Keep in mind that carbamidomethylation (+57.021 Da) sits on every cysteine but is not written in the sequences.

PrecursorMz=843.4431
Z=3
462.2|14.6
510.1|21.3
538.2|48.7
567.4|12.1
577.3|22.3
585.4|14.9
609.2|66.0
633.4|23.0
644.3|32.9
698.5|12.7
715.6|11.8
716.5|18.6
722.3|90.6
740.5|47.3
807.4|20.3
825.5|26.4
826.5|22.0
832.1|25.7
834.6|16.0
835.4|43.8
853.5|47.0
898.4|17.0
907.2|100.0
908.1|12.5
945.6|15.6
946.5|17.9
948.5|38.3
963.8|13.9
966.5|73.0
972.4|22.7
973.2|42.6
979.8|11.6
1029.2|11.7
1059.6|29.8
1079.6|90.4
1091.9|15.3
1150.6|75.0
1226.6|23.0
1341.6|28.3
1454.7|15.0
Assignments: {"907.2": "y18 2+", "644.3": "y12 2+", "1059.6": "y10", "972.4": "y19 2+", "577.3": "y5", "945.6": "y9", "1091.9": "b22 2+", "585.4": "b6", "698.5": "b7-H2O", "567.4": "b6-H2O", "1029.2": "y20 2+"}
Assignment: VVDASIMPSVVSGNLNGPTIMVAEK
Assignment confidence: 0.90
Explained intensity: 22% | Measured neutral mass: 2527.307 Da | Stretches of unproven order: V1-S5, P8-G13, N14-L15, G17-I20, M21-V22, A23-K25

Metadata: Sample from Magallana gigas. Recorded for this sample: material: gill mitochondria; extract: phosphoprotein-enriched mitochondrial proteins. Digestion protease: trypsin. Fragment m/z values are accurate only to about 0.5.